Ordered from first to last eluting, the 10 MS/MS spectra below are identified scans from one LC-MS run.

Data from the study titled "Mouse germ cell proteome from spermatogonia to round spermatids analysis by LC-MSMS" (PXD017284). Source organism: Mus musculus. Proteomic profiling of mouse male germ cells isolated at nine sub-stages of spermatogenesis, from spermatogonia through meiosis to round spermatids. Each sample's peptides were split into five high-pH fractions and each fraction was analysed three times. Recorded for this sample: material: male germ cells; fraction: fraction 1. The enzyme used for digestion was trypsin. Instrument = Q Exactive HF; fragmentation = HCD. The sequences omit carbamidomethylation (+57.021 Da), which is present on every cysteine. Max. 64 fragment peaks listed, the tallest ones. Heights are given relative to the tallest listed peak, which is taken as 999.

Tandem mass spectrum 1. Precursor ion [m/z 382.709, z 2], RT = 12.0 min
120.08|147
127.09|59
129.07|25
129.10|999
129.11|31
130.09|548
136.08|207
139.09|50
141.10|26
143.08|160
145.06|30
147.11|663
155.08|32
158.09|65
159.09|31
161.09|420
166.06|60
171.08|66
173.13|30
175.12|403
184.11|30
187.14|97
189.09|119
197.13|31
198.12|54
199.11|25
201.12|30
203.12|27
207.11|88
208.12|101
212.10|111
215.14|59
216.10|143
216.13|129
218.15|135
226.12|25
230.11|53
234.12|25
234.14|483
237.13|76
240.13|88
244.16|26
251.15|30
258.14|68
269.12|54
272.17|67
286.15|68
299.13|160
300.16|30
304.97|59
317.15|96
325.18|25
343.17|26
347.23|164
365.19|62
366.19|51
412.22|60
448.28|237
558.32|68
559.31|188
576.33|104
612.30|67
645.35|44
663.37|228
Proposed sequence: TSQTLSK
Match confidence: 99%
Modifications: none
Marked peaks: 129.10: y1-18 | 130.09: y1-17 | 147.11: y1 | 161.09: a2 | 171.08: b2-18 | 173.13: int. LS-28 | 187.14: int. TL-28 | 189.09: b2 | 197.13: int. TL-18 | 201.12: int. LS | 212.10: int. QT-18 | 215.14: int. TL | 216.10: int. SQ | 216.13: y2-18 | 230.11: int. QT | 234.14: y2 | 299.13: b3-18 | 317.15: b3 | 347.23: y3 | 448.28: y4 | 558.32: y5-18 | 559.31: y5-17 | 576.33: y5 | 645.35: y6-18 | 663.37: y6

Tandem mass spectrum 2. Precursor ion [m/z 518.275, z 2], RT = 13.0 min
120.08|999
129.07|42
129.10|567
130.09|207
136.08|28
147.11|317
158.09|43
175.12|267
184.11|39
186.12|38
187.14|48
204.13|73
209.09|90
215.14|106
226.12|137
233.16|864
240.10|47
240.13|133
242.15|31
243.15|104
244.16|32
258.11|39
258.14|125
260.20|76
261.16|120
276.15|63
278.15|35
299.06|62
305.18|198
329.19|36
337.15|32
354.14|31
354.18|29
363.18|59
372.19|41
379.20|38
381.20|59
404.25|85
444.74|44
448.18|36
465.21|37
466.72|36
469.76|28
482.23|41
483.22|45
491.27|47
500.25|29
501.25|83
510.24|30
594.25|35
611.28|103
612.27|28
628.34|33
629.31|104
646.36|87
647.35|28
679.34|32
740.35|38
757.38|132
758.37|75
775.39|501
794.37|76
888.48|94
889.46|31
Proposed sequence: FIEQNKEK
Match confidence: 99%
Modifications: none
Marked peaks: 120.08: imm. F | 129.10: y1-18 | 130.09: y1-17 | 147.11: y1 | 233.16: a2 | 240.10: int. EQ-18 | 243.15: b2-18 | 258.11: int. EQ | 258.14: y2-18 | 261.16: b2 | 276.15: y2 | 372.19: b3-18 | 379.20: y6-18(2+) | 404.25: y3 | 444.74: y7(2+) | 500.25: b4-18 | 628.34: y5-18 | 646.36: y5 | 757.38: y6-18 | 775.39: y6 | 888.48: y7

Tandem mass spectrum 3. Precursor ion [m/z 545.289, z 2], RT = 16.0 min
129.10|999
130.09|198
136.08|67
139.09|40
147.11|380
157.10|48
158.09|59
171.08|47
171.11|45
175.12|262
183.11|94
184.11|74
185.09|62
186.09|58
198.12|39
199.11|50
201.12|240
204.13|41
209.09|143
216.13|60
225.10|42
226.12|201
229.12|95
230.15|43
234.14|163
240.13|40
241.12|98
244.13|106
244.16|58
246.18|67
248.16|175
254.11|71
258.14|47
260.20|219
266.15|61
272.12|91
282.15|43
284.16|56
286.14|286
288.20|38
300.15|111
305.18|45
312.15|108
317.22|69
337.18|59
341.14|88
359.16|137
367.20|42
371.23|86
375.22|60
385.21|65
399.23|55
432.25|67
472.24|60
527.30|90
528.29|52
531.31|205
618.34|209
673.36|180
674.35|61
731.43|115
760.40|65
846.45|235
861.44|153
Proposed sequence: DKDISPSVTK
Match confidence: 99%
Modifications: none
Marked peaks: 129.10: y1-18 | 130.09: y1-17 | 147.11: y1 | 216.13: a2 | 226.12: b2-18 | 230.15: y2-18 | 244.13: b2 | 248.16: y2 | 254.11: int. SPS-18 | 266.15: int. PSV-18 | 272.12: int. SPS | 284.16: int. PSV | 341.14: b3-18 | 359.16: b3 | 385.21: int. ISPS | 472.24: b4 | 531.31: y5 | 618.34: y6 | 731.43: y7 | 846.45: y8

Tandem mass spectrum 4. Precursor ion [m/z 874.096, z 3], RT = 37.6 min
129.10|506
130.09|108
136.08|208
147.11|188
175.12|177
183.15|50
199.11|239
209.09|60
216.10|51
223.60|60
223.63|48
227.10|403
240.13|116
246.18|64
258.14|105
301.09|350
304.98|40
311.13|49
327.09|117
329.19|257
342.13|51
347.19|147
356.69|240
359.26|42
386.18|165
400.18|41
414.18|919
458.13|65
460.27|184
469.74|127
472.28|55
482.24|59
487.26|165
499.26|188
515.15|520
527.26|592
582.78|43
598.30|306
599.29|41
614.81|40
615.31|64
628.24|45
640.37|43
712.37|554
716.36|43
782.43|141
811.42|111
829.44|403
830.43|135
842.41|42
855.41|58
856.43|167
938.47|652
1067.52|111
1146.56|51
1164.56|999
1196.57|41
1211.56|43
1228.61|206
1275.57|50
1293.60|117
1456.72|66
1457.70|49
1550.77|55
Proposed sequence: KDVSQGTLPSSGAVEPEPEPQGTPGR
Match confidence: 90%
Modifications: none
Marked peaks: 175.12: y1 | 199.11: int. TP | 216.10: int. SQ | 227.10: b2-17 | 329.19: y3 | 356.69: y7(2+) | 400.18: int. PSSGA | 469.74: y9(2+) | 487.26: y5 | 582.78: y11(2+) | 598.30: y6-17 | 614.81: b13(2+) | 615.31: b6 | 712.37: y7 | 716.36: b7 | 811.42: b8-18 | 829.44: b8 | 938.47: y9 | 1067.52: y10 | 1146.56: b23(2+) | 1164.56: y11 | 1228.61: b13 | 1275.57: y12-18 | 1293.60: y12 | 1456.72: b15

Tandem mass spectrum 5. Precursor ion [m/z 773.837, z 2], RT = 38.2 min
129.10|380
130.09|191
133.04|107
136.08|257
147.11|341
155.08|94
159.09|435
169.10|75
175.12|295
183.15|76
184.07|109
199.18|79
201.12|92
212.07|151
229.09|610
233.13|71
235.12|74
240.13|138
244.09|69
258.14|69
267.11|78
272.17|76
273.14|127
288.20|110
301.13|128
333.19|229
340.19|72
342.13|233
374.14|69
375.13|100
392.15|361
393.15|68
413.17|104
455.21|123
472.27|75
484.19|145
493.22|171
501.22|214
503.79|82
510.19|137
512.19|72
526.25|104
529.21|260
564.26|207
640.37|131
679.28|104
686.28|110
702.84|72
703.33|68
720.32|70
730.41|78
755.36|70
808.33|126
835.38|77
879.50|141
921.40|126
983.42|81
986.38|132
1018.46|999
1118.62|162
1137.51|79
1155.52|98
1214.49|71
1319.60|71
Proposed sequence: NNYHPIEDACWK
Match confidence: 99%
Modifications: only the fixed ones
Marked peaks: 129.10: y1-18 | 130.09: y1-17 | 133.04: imm. C(cam) | 136.08: imm. Y | 147.11: y1 | 159.09: imm. W | 212.07: b2-17 | 229.09: b2 | 235.12: int. HP | 273.14: int. YH-28 | 301.13: int. YH | 333.19: y2 | 340.19: int. PIE | 374.14: b3-18 | 375.13: b3-17 | 392.15: b3 | 455.21: int. PIED | 493.22: y3 | 501.22: y8-17(2+) | 512.19: b4-17 | 526.25: int. PIEDA | 529.21: b4 | 564.26: y4 | 679.28: y5 | 686.28: int. PIEDAC | 808.33: y6 | 921.40: y7 | 983.42: b8 | 1018.46: y8 | 1137.51: y9-18 | 1155.52: y9 | 1214.49: b10

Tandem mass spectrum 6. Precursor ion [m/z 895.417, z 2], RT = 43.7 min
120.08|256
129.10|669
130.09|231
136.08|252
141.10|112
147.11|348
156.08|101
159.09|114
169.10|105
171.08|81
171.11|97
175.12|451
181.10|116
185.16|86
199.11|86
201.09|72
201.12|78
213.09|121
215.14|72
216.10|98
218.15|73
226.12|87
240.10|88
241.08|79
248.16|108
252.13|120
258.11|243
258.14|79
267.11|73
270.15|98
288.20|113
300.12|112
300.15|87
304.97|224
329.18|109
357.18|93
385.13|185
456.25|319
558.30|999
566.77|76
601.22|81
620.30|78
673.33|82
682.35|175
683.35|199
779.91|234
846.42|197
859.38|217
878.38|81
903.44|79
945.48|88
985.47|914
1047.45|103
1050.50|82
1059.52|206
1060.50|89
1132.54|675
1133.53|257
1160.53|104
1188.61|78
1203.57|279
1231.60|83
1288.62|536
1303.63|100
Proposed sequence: EESGVGVFPSQDPAQSR
Match confidence: 90%
Modifications: none
Marked peaks: 120.08: imm. F | 175.12: y1 | 241.08: b2-18 | 385.13: b4-18 | 558.30: y5 | 566.77: y10(2+) | 673.33: y6 | 985.47: y9 | 1132.54: y10 | 1231.60: y11 | 1288.62: y12
Likely co-fragmented peptide: PDSWDKDVYPEPPSR, 2+, precursor 894.41. Ions: 213.09: b2 | 300.12: b3 | 456.25: y4 | 601.22: b5 | 682.35: y6

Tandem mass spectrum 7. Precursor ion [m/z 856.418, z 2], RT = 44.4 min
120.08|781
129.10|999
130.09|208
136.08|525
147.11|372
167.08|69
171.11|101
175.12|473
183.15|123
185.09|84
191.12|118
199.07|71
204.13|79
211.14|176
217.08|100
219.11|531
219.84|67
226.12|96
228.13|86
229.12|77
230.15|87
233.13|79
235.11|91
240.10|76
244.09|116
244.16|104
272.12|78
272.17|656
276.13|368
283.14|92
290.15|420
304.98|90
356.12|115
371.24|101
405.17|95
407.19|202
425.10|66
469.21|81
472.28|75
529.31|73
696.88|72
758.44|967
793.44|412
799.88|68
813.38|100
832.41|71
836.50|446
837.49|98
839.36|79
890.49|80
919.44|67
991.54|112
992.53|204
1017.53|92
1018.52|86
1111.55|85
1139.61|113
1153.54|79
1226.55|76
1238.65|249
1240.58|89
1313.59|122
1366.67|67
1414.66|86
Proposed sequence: LPSTSDDCPPIGTPVR
Match confidence: 99%
Modifications: only the fixed ones
Marked peaks: 175.12: y1 | 183.15: a2 | 211.14: b2 | 371.24: y3 | 472.28: y4 | 529.31: y5 | 799.88: y15(2+) | 836.50: y8 | 1111.55: y10 | 1313.59: y12 | 1414.66: y13

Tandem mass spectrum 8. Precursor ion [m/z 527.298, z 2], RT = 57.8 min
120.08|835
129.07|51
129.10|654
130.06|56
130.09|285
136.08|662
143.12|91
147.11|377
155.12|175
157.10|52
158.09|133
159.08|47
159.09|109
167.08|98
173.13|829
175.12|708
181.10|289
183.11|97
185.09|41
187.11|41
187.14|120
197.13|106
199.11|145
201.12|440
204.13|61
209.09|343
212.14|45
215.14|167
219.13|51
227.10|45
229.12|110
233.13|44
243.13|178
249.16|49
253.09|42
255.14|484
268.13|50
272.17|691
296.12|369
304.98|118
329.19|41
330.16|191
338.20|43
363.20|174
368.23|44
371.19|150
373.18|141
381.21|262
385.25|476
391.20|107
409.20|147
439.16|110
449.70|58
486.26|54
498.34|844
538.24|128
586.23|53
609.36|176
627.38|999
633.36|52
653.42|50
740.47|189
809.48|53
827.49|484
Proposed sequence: EPSLEILPR
Match confidence: 99%
Modifications: none
Marked peaks: 157.10: int. PS-28 | 158.09: y1-17 | 167.08: int. PS-18 | 173.13: int. SL-28 | 175.12: y1 | 183.11: int. SL-18 | 185.09: int. PS | 199.11: a2 | 201.12: int. SL | 209.09: b2-18 | 215.14: int. LE-28 | 227.10: b2 | 243.13: int. LE | 255.14: y2-17 | 272.17: y2 | 296.12: b3-18 | 330.16: int. SLE | 368.23: y3-17 | 385.25: y3 | 409.20: b4-18 | 498.34: y4 | 538.24: b5-18 | 609.36: y5-18 | 627.38: y5 | 740.47: y6 | 809.48: y7-18 | 827.49: y7

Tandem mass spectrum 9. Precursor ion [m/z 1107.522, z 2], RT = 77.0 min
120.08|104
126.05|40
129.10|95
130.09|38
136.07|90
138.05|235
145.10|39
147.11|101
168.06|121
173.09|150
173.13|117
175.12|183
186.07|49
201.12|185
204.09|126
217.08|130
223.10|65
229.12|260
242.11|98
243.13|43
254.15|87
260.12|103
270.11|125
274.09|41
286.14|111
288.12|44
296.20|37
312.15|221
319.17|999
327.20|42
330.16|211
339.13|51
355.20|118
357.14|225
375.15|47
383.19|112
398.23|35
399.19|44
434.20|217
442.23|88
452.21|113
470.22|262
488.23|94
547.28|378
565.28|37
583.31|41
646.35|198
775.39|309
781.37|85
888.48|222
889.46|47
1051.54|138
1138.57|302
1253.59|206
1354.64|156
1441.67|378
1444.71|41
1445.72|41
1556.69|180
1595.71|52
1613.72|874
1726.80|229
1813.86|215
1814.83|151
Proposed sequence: IDTASLGDSTDSYIEVLDGSR
Match confidence: 99%
Modifications: none
Marked peaks: 136.07: imm. Y | 145.10: int. TA-28 | 173.09: int. TA | 175.12: y1 | 201.12: a2 | 217.08: int. DT | 229.12: b2 | 242.11: int. TAS-18 | 243.13: int. IE | 260.12: int. TAS | 270.11: int. DTA-18 | 286.14: int. LGD | 288.12: int. DTA | 312.15: b3-18 | 319.17: y3 | 330.16: b3 | 383.19: b4-18 | 434.20: y4 | 470.22: b5-18 | 488.23: b5 | 547.28: y5 | 583.31: b6-18 | 646.35: y6 | 775.39: y7 | 888.48: y8 | 1051.54: y9 | 1138.57: y10 | 1253.59: y11 | 1354.64: y12 | 1441.67: y13 | 1556.69: y14 | 1595.71: y15-18 | 1613.72: y15 | 1726.80: y16

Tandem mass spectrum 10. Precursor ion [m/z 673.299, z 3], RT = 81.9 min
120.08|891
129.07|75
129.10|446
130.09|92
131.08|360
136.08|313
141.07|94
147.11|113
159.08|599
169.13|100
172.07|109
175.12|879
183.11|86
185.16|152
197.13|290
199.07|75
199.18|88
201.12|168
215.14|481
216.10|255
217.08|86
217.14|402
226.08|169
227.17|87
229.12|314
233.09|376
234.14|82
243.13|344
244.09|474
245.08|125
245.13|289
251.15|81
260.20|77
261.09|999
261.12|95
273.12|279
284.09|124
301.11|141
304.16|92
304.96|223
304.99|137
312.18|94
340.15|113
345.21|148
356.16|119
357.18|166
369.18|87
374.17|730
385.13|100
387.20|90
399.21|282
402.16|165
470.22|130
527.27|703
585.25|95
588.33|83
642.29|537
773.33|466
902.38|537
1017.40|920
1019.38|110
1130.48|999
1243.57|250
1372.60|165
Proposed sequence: TGNELMEILDEMDQSHR
Match confidence: 99%
Modifications: none
Marked peaks: 131.08: a2 | 141.07: b2-18 | 159.08: b2 | 172.07: int. GN | 175.12: y1 | 199.18: int. IL-28 | 201.12: int. LD-28 | 215.14: int. EL-28 | 216.10: int. QS | 217.08: int. DE-28 | 217.14: int. LM-28 | 226.08: int. NE-18 | 227.17: int. IL | 229.12: int. LD | 233.09: int. ME-28 | 243.13: int. EL | 244.09: int. NE | 245.08: int. DE | 245.13: int. LM | 261.09: int. ME | 273.12: b3 | 301.11: int. GNE | 312.18: y2 | 356.16: int. ELM-18 | 357.18: int. NEL | 374.17: int. ELM | 385.13: b4-17 | 399.21: y3 | 402.16: b4 | 527.27: y4 | 642.29: y5 | 773.33: y6 | 902.38: y7 | 1017.40: y8 | 1130.48: y9 | 1243.57: y10 | 1372.60: y11